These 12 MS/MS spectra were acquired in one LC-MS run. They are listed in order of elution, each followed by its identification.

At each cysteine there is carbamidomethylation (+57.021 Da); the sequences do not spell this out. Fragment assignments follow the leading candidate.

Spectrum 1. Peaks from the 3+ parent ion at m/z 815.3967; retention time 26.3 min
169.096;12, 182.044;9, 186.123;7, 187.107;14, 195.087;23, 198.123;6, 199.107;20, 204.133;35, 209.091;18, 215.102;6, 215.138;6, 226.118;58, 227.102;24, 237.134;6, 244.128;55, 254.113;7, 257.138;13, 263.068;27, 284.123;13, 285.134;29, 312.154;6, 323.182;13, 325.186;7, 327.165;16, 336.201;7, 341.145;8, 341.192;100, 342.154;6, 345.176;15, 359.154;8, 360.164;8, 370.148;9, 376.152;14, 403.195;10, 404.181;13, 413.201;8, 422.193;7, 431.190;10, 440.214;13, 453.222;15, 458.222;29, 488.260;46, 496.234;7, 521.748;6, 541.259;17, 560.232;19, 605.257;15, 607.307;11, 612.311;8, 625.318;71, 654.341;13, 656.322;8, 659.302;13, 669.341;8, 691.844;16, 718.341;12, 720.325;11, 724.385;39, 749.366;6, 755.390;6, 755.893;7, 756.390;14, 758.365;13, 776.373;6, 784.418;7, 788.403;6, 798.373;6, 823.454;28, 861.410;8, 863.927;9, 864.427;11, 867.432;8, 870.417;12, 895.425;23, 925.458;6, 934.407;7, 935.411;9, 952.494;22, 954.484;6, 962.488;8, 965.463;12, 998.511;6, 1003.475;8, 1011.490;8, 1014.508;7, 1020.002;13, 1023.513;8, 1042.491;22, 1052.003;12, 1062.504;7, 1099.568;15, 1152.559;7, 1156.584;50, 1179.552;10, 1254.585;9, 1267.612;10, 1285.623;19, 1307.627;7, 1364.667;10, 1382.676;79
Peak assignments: 186.123 = y2-H2O, 187.107 = a2, 195.087 = int HG, 199.107 = int PE-CO, 204.133 = y2, 209.091 = int PE-H2O, 215.102 = b2, 215.138 = int IT, 227.102 = int PE, 237.134 = int VH, 244.128 = int DK, 257.138 = int HF-CO, 263.068 = int DM[Oxidation], 284.123 = int PEG, 285.134 = int HF, 323.182 = y3-H2O, 325.186 = b3-H2O, 327.165 = int TDK-H2O, 336.201 = int VVH, 341.192 = y3, 342.154 = int FHG, 345.176 = int TDK, 359.154 = int DKD, 376.152 = int DM[Oxidation]I, 422.193 = int HFH, 431.190 = int PEGF, 440.214 = b4-H2O, 458.222 = b4, 488.260 = y4, 541.259 = b5-CH4SO, 560.232 = int PEGFE, 605.257 = b5, 625.318 = y5, 654.341 = b6-CH4SO, 659.302 = int PEGFEV, 691.844 = y12++, 718.341 = b6, 724.385 = y6, 755.390 = b7-CH4SO, 755.893 = y13++, 823.454 = y7, 863.927 = y15++, 864.427 = y15++ 13C, 870.417 = b8-CH4SO, 934.407 = b8, 935.411 = b8 13C, 952.494 = y8, 998.511 = b9-CH4SO, 1042.491 = y18-H2O++, 1062.504 = b9, 1099.568 = y9, 1156.584 = y10, 1267.612 = y11-H2O, 1285.623 = y11, 1364.667 = y12-H2O, 1382.676 = y12
Top candidate: VDKDM[Oxidation]ITDKPEGFEVVHFHGK
Assignment confidence: firm
Calculated mass: 2443.1842 Da; Error: -6.5 ppm; Share of listed intensity explained: 72%

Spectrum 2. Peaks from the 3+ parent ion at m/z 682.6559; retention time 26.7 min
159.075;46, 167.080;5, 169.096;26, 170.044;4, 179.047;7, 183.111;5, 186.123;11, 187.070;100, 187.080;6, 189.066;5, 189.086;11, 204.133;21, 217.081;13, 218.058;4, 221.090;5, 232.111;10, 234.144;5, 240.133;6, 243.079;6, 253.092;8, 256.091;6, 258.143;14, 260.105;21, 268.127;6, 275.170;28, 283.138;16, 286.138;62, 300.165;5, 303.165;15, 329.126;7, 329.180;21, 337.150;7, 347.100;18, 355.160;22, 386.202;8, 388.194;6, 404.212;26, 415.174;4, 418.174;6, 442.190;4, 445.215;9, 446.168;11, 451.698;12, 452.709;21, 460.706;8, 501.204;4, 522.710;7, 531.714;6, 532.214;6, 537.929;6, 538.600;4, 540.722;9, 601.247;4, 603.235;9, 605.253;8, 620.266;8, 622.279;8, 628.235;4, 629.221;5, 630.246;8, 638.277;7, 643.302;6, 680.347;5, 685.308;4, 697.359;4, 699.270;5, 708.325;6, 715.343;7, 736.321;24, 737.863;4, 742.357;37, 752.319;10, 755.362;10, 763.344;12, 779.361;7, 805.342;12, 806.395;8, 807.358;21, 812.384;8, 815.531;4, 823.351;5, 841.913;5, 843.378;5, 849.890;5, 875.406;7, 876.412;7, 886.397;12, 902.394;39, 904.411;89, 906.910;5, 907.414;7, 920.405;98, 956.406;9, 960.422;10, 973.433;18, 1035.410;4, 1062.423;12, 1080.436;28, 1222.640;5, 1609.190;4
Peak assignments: 189.086 = a2, 217.081 = b2, 234.144 = y2, 680.347 = y11++, 737.863 = y12++, 806.395 = y13++, 841.913 = y14++, 849.890 = b14++, 906.910 = b15++, 907.414 = b15++ 13C, 1222.640 = y10
Top candidate: SEFAHDHESFREILNSK
Assignment confidence: good
Calculated mass: 2044.9603 Da; Error: -7.0 ppm; Share of listed intensity explained: 5%

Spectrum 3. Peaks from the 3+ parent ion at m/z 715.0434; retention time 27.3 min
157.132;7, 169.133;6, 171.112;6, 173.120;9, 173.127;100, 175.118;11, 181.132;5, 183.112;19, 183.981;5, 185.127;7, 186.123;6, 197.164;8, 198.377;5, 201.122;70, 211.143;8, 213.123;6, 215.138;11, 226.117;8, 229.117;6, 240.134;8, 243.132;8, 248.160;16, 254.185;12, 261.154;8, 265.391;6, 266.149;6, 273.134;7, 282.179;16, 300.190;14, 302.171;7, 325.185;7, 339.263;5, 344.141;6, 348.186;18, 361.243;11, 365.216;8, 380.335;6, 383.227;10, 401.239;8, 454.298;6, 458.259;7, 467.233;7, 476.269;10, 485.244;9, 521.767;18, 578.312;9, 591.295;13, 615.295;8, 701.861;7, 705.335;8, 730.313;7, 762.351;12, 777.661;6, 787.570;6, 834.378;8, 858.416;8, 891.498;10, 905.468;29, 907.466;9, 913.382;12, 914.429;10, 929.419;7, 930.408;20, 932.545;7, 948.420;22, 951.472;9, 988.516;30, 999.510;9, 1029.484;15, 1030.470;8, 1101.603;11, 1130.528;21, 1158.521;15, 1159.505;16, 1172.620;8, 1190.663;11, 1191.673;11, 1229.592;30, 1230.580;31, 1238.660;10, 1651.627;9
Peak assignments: 261.154 = y2, 348.186 = y3, 467.233 = y4-H2O, 485.244 = y4, 521.767 = b9++, 578.312 = b10++, 762.351 = y6, 905.468 = b8, 951.472 = y16++, 988.516 = y8, 999.510 = y17-NH3++, 1101.603 = y9, 1238.660 = y10
Top candidate: KLAVESNYHILINYHSNK
Assignment confidence: good
Calculated mass: 2142.1222 Da; Error: -6.4 ppm; Share of listed intensity explained: 18%

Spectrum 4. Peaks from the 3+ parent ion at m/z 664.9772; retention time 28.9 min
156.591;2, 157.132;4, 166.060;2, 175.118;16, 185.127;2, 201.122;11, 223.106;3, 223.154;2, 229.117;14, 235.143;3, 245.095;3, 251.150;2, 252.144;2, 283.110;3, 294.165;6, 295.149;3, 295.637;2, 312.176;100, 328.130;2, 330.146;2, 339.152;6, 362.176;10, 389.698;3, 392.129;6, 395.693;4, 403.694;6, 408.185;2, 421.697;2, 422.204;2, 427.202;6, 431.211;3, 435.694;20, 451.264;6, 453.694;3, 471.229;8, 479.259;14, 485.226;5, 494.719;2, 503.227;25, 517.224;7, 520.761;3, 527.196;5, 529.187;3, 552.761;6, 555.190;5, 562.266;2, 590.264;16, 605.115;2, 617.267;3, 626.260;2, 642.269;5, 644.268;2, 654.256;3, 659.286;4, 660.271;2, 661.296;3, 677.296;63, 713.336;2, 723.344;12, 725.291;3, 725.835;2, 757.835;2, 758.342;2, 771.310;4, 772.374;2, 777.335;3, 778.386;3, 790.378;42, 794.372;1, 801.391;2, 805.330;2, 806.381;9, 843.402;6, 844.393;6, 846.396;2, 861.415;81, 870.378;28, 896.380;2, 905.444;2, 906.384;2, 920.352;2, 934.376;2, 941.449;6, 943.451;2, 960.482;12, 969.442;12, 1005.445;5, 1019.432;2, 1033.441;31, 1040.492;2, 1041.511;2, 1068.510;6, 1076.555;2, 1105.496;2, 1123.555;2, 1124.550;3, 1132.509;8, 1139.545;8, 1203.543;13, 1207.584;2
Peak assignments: 156.591 = y2++, 157.132 = int AL-CO, 175.118 = y1, 185.127 = int AL, 201.122 = a2, 223.154 = int IH-CO, 229.117 = b2, 245.095 = int PM[Oxidation], 251.150 = int IH, 294.165 = y2-H2O, 295.149 = y2-NH3, 295.637 = y4++, 312.176 = y2, 330.146 = y5-H2O++, 339.152 = y5++, 362.176 = b6++, 392.129 = int PM[Oxidation]M[Oxidation], 395.693 = y6++, 422.204 = y7-H2O++, 427.202 = y3, 431.211 = y7++, 435.694 = b7++, 451.264 = a4, 479.259 = b4, 517.224 = b8++, 529.187 = int HPM[Oxidation]M[Oxidation], 555.190 = int PM[Oxidation]M[Oxidation]Y, 590.264 = y4, 654.256 = int PM[Oxidation]M[Oxidation]YV, 659.286 = y5-H2O, 660.271 = y5-NH3, 677.296 = y5, 723.344 = b6, 725.291 = int PM[Oxidation]M[Oxidation]YVA, 725.835 = y12-CH4SO++, 757.835 = y12++, 758.342 = y12++ 13C, 772.374 = y6-H2O, 790.378 = y6, 806.381 = b7-CH4SO, 843.402 = y7-H2O, 844.393 = y7-NH3, 861.415 = y7, 870.378 = b7, 943.451 = y8-NH3, 960.482 = y8, 969.442 = b8-CH4SO, 1005.445 = a8, 1033.441 = b8, 1068.510 = b9-CH4SO, 1123.555 = y9, 1124.550 = y9 13C, 1132.509 = b9, 1139.545 = b10-CH4SO, 1203.543 = b10
Top candidate: VEIHPM[Oxidation]M[Oxidation]YVALSYDHR
Assignment confidence: firm
Calculated mass: 1991.9234 Da; Error: -6.8 ppm; Share of listed intensity explained: 81%

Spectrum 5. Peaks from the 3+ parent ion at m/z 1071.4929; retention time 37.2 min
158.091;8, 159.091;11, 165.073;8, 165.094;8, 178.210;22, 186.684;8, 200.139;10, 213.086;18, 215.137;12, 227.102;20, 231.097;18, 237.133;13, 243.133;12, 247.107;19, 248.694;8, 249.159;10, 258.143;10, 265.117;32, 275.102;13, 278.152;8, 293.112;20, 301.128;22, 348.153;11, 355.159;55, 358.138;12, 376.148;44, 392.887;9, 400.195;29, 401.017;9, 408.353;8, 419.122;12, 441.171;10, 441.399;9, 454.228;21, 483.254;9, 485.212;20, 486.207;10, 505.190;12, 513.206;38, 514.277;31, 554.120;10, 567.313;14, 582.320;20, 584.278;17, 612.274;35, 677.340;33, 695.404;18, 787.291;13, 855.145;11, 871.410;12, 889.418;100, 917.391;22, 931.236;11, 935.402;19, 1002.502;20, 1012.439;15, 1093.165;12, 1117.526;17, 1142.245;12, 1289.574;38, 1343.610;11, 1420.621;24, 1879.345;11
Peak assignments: 265.117 = a2, 275.102 = b2-H2O, 278.152 = y2, 293.112 = b2, 355.159 = int PEQ, 376.148 = b3-H2O, 400.195 = int YHV, 419.122 = int MGDD, 454.228 = int PEQV, 483.254 = int KPEQ, 505.190 = b4-H2O, 513.206 = int PDYH, 514.277 = y4, 567.313 = int PEQVL, 612.274 = int PDYHV, 677.340 = y5, 871.410 = y7-H2O, 889.418 = y7, 917.391 = b8-H2O, 935.402 = b8, 1002.502 = y8, 1117.526 = y9, 1289.574 = y11, 1420.621 = y12
Top candidate: EYTEANNIKPEQVLYMGDDIPDYHVMK
Assignment confidence: good
Calculated mass: 3211.4842 Da; Error: -8.5 ppm; Share of listed intensity explained: 57%

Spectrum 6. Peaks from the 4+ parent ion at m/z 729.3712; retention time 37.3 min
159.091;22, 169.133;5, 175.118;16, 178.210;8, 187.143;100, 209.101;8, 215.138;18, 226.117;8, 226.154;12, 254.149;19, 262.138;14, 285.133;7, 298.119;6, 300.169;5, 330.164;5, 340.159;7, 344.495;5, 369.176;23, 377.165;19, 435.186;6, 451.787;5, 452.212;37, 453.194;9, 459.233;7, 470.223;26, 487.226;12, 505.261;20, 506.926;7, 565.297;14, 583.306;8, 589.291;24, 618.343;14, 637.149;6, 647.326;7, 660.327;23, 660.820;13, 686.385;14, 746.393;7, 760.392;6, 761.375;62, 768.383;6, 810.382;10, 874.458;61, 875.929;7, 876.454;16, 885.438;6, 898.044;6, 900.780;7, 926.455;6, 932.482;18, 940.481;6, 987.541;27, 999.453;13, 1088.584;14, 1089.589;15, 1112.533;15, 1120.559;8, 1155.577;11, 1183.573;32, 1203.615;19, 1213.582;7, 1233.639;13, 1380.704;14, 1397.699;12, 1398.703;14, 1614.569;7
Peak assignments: 159.091 = Imm-W, 187.143 = a2, 215.138 = b2, 262.138 = y2, 377.165 = y3, 505.261 = y4, 565.297 = y9-NH3++, 618.343 = y5, 746.393 = y6, 875.929 = b15-H2O++, 900.780 = y22+++, 926.455 = b16-H2O++, 932.482 = y7, 1213.582 = b10, 1233.639 = y10, 1380.704 = y11, 1397.699 = b12, 1398.703 = y23-NH3++
Top candidate: TIENPREEMLLAHFSTIWQIKDDK
Assignment confidence: good
Calculated mass: 2913.4695 Da; Error: -4.7 ppm; Share of listed intensity explained: 33%

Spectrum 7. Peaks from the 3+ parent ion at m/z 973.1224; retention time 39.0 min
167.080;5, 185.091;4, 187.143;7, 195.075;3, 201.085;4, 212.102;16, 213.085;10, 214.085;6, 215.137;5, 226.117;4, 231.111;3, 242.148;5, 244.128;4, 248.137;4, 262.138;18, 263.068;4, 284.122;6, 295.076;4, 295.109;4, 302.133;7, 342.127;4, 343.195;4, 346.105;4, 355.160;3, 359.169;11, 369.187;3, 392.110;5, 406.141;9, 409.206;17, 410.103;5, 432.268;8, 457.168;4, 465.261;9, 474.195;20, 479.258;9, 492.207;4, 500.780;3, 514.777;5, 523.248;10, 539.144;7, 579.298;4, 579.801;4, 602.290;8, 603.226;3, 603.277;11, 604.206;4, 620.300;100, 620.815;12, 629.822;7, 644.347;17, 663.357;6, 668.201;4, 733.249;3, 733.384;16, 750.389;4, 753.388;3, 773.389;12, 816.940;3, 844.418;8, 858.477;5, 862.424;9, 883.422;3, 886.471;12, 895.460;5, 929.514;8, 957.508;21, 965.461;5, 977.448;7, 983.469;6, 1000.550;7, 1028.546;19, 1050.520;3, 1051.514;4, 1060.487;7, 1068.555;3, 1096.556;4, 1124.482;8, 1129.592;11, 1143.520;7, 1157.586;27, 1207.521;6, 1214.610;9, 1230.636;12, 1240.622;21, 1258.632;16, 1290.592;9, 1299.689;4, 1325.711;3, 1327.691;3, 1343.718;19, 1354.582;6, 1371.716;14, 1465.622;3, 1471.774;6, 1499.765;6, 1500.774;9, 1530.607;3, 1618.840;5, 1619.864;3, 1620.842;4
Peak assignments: 185.091 = int PD-CO, 187.143 = int TI-CO, 201.085 = int AE, 212.102 = int PN, 213.085 = int PD, 215.137 = int TI, 242.148 = int IQ, 244.128 = y2-H2O, 262.138 = y2, 263.068 = int M[Oxidation]D, 284.122 = int AET-H2O, 295.076 = int M[Oxidation]M[Oxidation], 295.109 = int FM[Oxidation], 302.133 = int AET, 342.127 = int PDE, 343.195 = int TIQ, 359.169 = int PNF, 369.187 = int RPD, 392.110 = int M[Oxidation]DE, 409.206 = y3, 410.103 = int M[Oxidation]M[Oxidation]D, 432.268 = b3, 474.195 = int PNFD, 479.258 = b8++, 514.777 = b9++, 523.248 = y4, 539.144 = int M[Oxidation]M[Oxidation]DE, 579.298 = b10++, 579.801 = b10++ 13C, 602.290 = y5-H2O, 603.277 = y5-NH3, 620.300 = y5, 620.815 = b11-H2O++, 629.822 = b11++, 644.347 = b5, 733.384 = y6, 750.389 = b13++, 773.389 = b6, 844.418 = y7-H2O, 858.477 = a7, 862.424 = y7, 886.471 = b7, 929.514 = a8, 957.508 = b8, 977.448 = y8, 1000.550 = a9, 1028.546 = b9, 1060.487 = y9-CH4SO, 1124.482 = y9, 1129.592 = a10, 1157.586 = b10, 1207.521 = y10-CH4SO, 1230.636 = a11, 1240.622 = b11-H2O, 1258.632 = b11, 1343.718 = a12, 1354.582 = y11-CH4SO, 1371.716 = b12, 1471.774 = a13, 1499.765 = b13, 1500.774 = b13 13C
Top candidate: FKRPDELAAETIQFM[Oxidation]M[Oxidation]DELPNFDK
Assignment confidence: firm
Calculated mass: 2916.3674 Da; Error: -7.5 ppm; Share of listed intensity explained: 80%

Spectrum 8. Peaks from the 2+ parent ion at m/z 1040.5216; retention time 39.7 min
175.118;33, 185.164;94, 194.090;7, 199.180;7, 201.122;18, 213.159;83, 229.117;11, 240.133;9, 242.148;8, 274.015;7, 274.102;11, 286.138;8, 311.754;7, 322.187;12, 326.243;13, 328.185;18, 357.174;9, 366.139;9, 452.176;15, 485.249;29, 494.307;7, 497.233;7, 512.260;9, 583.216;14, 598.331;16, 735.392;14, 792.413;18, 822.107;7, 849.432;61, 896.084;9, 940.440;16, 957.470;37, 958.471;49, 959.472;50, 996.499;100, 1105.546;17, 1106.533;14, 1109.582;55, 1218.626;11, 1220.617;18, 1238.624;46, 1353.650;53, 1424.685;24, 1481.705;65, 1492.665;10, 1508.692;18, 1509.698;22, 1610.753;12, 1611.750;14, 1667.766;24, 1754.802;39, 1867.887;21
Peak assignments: 175.118 = y1, 185.164 = a2, 201.122 = int LS, 213.159 = b2, 274.102 = int SGE, 322.187 = y2, 326.243 = b3, 485.249 = y3, 598.331 = y4, 735.392 = y5, 792.413 = y6, 849.432 = y7, 996.499 = y8, 1109.582 = y9, 1220.617 = y10-H2O, 1238.624 = y10, 1353.650 = y11, 1424.685 = y12, 1481.705 = y13, 1610.753 = y14, 1611.750 = y14 13C, 1667.766 = y15, 1754.802 = y16, 1867.887 = y17
Top candidate: VILSGEGADEIFGGHLYFR
Assignment confidence: firm
Calculated mass: 2079.0425 Da; Error: -6.7 ppm; Share of listed intensity explained: 68%

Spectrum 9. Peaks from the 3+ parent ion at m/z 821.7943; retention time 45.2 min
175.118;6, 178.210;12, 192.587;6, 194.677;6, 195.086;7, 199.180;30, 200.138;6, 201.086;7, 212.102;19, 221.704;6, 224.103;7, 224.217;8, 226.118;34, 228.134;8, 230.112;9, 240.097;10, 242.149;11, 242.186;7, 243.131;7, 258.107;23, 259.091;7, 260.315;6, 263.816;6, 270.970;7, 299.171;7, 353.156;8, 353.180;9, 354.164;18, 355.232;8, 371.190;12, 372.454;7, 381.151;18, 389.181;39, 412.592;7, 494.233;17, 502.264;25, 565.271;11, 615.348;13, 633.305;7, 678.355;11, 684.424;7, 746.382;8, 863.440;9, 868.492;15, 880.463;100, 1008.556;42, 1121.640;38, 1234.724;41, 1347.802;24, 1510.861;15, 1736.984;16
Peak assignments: 175.118 = y1, 199.180 = a2, 226.118 = int PQ, 228.134 = int IGG, 230.112 = int QE-CO, 240.097 = int QE-H2O, 242.149 = int LQ, 242.186 = int LK, 243.131 = int EI, 258.107 = int QE, 353.180 = int LQE-H2O, 355.232 = b3, 371.190 = int LQE, 389.181 = int PQY, 502.264 = int PQYI, 615.348 = int PQYII, 863.440 = y8-NH3, 868.492 = y15++, 880.463 = y8, 1008.556 = y9, 1121.640 = y10, 1234.724 = y11, 1347.802 = y12, 1510.861 = y13
Top candidate: LLQEIMPQYIILKPSFIGGFR
Assignment confidence: good
Calculated mass: 2462.3760 Da; Error: -6.0 ppm; Share of listed intensity explained: 68%

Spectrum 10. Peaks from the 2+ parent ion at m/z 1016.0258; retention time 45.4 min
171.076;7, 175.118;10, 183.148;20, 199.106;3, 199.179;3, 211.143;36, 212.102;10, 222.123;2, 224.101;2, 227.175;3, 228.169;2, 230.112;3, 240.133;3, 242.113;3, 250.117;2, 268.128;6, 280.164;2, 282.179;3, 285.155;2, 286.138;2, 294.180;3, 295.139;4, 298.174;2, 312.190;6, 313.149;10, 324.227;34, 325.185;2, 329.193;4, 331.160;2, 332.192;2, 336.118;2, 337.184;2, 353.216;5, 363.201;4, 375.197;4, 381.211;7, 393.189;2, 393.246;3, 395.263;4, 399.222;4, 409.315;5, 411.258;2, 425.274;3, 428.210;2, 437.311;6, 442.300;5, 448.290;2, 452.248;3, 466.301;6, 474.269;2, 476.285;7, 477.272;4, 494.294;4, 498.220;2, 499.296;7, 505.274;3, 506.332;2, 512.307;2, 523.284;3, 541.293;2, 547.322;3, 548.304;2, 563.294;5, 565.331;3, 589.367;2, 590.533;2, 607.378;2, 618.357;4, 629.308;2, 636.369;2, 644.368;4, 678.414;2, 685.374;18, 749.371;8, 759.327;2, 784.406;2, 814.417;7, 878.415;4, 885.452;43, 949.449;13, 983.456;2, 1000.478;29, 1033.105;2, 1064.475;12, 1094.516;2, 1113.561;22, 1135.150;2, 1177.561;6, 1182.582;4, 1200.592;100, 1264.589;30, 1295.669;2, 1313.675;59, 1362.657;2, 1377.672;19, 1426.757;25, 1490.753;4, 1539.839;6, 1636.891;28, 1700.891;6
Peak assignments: 175.118 = y1, 212.102 = b3-H2O, 230.112 = b3, 313.149 = b4-H2O, 329.193 = y3-CH4SO, 331.160 = b4, 393.189 = y3, 428.210 = b5, 499.296 = y5-CH4SO, 523.284 = b6-H2O, 541.293 = b6, 563.294 = y5, 636.369 = b7-H2O, 685.374 = y6-CH4SO, 749.371 = y6, 814.417 = y7-CH4SO, 878.415 = y7, 885.452 = y8-CH4SO, 949.449 = y8, 1000.478 = y9-CH4SO, 1064.475 = y9, 1113.561 = y10-CH4SO, 1177.561 = y10, 1200.592 = y11-CH4SO, 1264.589 = y11, 1313.675 = y12-CH4SO, 1377.672 = y12, 1426.757 = y13-CH4SO, 1490.753 = y13, 1539.839 = y14-CH4SO, 1636.891 = y15-CH4SO, 1700.891 = y15
Top candidate: AASTPLLISIDAEWGLAM[Oxidation]R
Assignment confidence: firm
Calculated mass: 2030.0507 Da; Error: -6.7 ppm; Share of listed intensity explained: 63%

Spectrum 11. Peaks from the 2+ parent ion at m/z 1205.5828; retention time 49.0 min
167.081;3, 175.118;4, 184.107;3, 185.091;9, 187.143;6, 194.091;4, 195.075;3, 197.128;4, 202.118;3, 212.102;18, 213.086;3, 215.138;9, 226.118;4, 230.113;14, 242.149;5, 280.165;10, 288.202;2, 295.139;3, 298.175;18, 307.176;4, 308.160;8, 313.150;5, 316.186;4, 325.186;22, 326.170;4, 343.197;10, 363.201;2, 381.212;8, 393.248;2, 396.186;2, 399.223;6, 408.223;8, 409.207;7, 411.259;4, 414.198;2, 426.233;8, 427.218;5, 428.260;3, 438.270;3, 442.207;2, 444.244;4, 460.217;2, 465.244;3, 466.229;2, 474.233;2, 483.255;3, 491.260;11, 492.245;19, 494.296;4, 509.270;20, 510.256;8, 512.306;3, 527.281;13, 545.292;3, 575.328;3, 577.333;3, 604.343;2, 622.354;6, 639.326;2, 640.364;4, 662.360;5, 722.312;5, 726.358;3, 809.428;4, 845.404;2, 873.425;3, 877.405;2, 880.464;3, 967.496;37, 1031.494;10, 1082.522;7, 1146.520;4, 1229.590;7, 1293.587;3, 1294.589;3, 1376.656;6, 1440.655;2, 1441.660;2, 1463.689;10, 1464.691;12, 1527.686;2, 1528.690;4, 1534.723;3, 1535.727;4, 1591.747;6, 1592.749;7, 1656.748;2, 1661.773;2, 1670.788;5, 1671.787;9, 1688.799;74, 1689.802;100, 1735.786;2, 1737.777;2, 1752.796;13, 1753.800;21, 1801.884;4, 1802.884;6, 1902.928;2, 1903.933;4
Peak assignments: 175.118 = y1, 202.118 = a2, 212.102 = b2-H2O, 213.086 = b2-NH3, 226.118 = int PGA, 230.113 = b2, 288.202 = y2, 298.175 = int TIT-H2O, 313.150 = int PGAS, 316.186 = int TIT, 325.186 = b3-H2O, 326.170 = b3-NH3, 343.197 = b3, 426.233 = b4-H2O, 427.218 = b4-NH3, 428.260 = y4-CH4SO, 444.244 = b4, 460.217 = int PGASF, 527.281 = b5-H2O, 545.292 = b5, 575.328 = y5-CH4SO, 639.326 = y5, 640.364 = b6-H2O, 662.360 = y6-CH4SO, 726.358 = y6, 809.428 = y7-CH4SO, 873.425 = y7, 880.464 = y8-CH4SO, 967.496 = y9-CH4SO, 1031.494 = y9, 1082.522 = y20-NH3++, 1146.520 = y10, 1229.590 = y11-CH4SO, 1293.587 = y11, 1294.589 = y11 13C, 1376.656 = y12-CH4SO, 1440.655 = y12, 1441.660 = y12 13C, 1463.689 = y13-CH4SO, 1464.691 = y13-CH4SO 13C, 1527.686 = y13, 1528.690 = y13 13C, 1534.723 = y14-CH4SO, 1535.727 = y14-CH4SO 13C, 1591.747 = y15-CH4SO, 1592.749 = y15-CH4SO 13C, 1688.799 = y16-CH4SO, 1689.802 = y16-CH4SO 13C, 1735.786 = y16-NH3, 1752.796 = y16, 1753.800 = y16 13C, 1801.884 = y17-CH4SO, 1802.884 = y17-CH4SO 13C, 1902.928 = y18-CH4SO, 1903.933 = y18-CH4SO 13C
Top candidate: QTITTLPGASFFDSAFSFGM[Oxidation]IR
Assignment confidence: firm
Calculated mass: 2409.1675 Da; Error: -6.8 ppm; Share of listed intensity explained: 70%

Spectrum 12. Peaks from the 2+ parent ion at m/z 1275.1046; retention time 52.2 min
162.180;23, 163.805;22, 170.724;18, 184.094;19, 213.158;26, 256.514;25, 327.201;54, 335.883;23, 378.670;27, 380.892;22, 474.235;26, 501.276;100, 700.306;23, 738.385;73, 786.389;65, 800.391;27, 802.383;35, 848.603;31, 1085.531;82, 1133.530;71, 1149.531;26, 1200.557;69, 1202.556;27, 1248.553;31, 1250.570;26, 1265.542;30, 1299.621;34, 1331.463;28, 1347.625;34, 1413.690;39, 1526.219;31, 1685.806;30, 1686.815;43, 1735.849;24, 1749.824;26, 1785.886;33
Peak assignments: 213.158 = b2, 327.201 = b3, 474.235 = b4, 501.276 = y4, 786.389 = y7, 1133.530 = y10, 1248.553 = y11, 1347.625 = y12
Top candidate: VLNM[Oxidation]ADGVCLLVDAFEGPMPQTR
Assignment confidence: good
Calculated mass: 2548.2124 Da; Error: -7.0 ppm; Share of listed intensity explained: 31%

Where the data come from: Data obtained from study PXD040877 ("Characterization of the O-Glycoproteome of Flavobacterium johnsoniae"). organism=Flavobacterium johnsoniae UW101. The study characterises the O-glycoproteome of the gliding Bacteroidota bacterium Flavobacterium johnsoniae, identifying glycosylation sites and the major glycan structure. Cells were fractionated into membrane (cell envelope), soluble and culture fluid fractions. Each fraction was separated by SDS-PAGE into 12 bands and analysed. Sample details: strain: UW101; material: soluble fraction; extract: SDS-PAGE gel bands, trypsin digest. Enzymatic digestion was performed using trypsin. The data come from Orbitrap Fusion Lumos.